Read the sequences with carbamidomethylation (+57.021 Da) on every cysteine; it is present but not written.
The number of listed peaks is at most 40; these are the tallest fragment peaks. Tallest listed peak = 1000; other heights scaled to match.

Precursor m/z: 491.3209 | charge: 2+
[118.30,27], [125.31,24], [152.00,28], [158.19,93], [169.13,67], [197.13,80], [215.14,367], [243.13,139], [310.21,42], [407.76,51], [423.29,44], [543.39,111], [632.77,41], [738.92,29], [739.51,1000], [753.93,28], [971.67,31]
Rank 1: LEPLGIIVK
Confidence: low
Observed mass: 980.627 Da
Fragment assignments: y7 (739.51), a2 (215.14), b2 (243.13)

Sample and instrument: Sample source (organism): Homo sapiens. Decoy RNA oligonucleotides made of tandem repeats of a splicing factor binding motif were designed to bind and inhibit RBFOX1/2, PTBP1 and SRSF1. Biotinylated decoys or a scrambled control oligonucleotide were used to pull down proteins from HEK293 nuclear extracts, in triplicate, and the bound proteins were identified by label-free proteomics. Experimental condition: strain: HEK293; material: nuclear extract; extract: biotinylated RNA oligonucleotide pull-down. Enzymatic digestion was performed using trypsin. Instrument | Q Exactive. Fragments with a clear isotope pattern were recalculated as singly charged ions.